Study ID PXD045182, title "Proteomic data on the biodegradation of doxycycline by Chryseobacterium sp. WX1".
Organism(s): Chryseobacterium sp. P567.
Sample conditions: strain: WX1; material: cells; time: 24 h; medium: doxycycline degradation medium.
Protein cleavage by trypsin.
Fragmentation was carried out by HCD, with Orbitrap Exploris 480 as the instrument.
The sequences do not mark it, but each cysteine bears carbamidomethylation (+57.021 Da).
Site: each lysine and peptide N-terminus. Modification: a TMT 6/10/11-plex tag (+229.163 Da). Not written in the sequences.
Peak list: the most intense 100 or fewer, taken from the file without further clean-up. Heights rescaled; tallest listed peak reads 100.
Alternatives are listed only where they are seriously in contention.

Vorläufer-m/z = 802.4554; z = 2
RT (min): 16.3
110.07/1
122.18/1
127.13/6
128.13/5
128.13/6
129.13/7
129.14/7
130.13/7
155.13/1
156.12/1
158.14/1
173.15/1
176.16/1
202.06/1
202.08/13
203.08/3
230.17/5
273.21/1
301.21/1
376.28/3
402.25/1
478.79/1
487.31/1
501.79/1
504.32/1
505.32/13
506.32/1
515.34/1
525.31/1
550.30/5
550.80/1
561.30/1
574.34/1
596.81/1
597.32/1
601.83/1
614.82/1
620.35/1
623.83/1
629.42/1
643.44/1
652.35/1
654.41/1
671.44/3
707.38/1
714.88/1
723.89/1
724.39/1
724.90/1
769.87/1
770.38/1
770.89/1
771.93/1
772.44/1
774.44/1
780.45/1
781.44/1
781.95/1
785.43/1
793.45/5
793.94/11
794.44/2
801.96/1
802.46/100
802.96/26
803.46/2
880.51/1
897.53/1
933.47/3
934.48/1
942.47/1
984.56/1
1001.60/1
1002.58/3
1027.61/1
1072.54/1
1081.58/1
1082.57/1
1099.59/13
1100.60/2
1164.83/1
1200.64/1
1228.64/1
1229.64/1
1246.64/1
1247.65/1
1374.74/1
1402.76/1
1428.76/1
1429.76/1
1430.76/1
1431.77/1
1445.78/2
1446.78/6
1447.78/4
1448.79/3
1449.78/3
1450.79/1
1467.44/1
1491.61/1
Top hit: ATIRPESN(+0.98)EK (confidence 99%)
Bond coverage: 8 of 9
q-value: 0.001
Assignments: precursor++ (802.46), precursor++ M+1 (802.96), b8 (1099.59), y2 (505.32), precursor-NH3++ (793.94), reporter (130.13), reporter (129.13), reporter (129.14), reporter (127.13), reporter (128.13), b8++ (550.30), reporter (128.13), precursor-H2O++ (793.45), whole tag (230.17), y6 (933.47), y1 (376.28), b4 (671.44), precursor++ M+2 (803.46), b8 M+1 (1100.60), precursor-NH3++ M+1 (794.44), b6 (897.53), b8++ M+1 (550.80), y3 (620.35), b4-NH3 (654.41), b9 (1228.64), y4 (707.38), b8-NH3 (1082.57), b3 (515.34), b7 (984.56), y2 M+1 (506.32), b2 (402.25), b9++ (614.82), y9++ (652.35), y8++ (601.83), y6 M+1 (934.48), b1 (301.21), y7-NH3 (1072.54), a1 (273.21), y2-H2O (487.31), a9 (1200.64), b9 M+1 (1229.64), a4 (643.44), b8-H2O (1081.58), b6-NH3 (880.51)